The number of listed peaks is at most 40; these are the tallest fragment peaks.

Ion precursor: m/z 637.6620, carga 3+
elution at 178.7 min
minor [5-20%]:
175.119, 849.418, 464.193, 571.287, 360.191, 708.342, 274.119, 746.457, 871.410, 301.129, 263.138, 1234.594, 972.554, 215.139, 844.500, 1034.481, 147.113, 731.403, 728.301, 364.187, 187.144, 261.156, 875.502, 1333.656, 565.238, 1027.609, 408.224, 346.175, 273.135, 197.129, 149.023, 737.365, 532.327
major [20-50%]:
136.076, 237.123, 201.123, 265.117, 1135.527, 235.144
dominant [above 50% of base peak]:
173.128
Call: SIITYVVTYYHYFNK, 99%
Formula: C94H131N19O24; Theoretical neutral mass: 1909.9614 Da; Share of listed intensity explained: 77%; Bonds covered: 11 of 14; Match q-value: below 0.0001; From protein: Spectrin beta chain (A0A3Q0KNV9); Protein positions: 264-278; Protein's organism: Schistosoma mansoni; Residues the ladder does not order: S1-I2, I3-Y5
Annotated peaks: {"147.113": "y1", "261.156": "y2", "408.224": "y3", "571.287": "y4", "708.342": "y5", "871.410": "y6", "1034.481": "y7", "1135.527": "y8", "1234.594": "y9", "1333.656": "y10", "201.123": "b2", "173.128": "a2", "187.144": "internal-IT-CO", "197.129": "internal-IT-H2O", "215.139": "internal-IT", "235.144": "internal-YV-CO", "237.123": "internal-TY-CO", "263.138": "internal-YV", "265.117": "internal-TY", "273.135": "internal-YH-CO", "301.129": "internal-YH", "346.175": "internal-TYV-H2O", "364.187": "internal-TYV", "464.193": "internal-YYH", "565.238": "internal-TYYH", "136.076": "Imm-Y"}

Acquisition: Sample species: Schistosoma mansoni. Experimental condition: material: male posterior third (back end); time: adult, 45 days after mouse infection; sex: male. Enzyme used for proteolysis: trypsin.